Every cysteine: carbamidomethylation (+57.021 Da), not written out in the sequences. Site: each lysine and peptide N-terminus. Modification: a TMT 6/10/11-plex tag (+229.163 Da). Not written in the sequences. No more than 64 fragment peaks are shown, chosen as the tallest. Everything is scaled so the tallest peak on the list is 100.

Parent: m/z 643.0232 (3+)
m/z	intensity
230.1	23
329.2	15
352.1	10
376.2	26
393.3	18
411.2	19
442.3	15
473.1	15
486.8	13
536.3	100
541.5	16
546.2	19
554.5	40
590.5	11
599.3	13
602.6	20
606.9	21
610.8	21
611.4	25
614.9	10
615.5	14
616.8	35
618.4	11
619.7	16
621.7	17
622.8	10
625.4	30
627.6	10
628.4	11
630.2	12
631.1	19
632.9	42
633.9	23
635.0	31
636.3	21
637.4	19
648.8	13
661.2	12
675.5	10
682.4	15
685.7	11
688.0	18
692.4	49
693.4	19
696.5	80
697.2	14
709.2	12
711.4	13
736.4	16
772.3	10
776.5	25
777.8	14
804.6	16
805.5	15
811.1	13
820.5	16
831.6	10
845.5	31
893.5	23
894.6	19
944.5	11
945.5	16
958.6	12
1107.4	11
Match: LLACGSLYQGVCK, probability 0.99
Modifications: only the fixed ones
Elemental formula: C79[13C]8H145N19[15N]2O23S2
Precursor error: +0.3 ppm
Matched intensity: 33%
Bonds covered: 8 of 12
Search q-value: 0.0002
Measured neutral mass: 1926.048 Da
Order not fixed by the main ion series: L1-L2, A3-S6
Identified fragments: 376.2 (y1); 536.3 (y2); 554.5 (b8^2); 635.0 (y3); 692.4 (y4); 693.4 (y4 isotope); 696.5 (b11^2); 736.4 (y11^2); 776.5 (b12^2); 820.5 (y5); 831.6 (b6); 944.5 (b7)

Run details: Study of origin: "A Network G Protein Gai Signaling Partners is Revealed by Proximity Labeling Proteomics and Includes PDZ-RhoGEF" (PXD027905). Species: Homo sapiens. Enzyme used for proteolysis: trypsin. Fragmentation was carried out by CID, with Orbitrap Fusion as the instrument. Expect fragment mass errors of up to 0.5 m/z.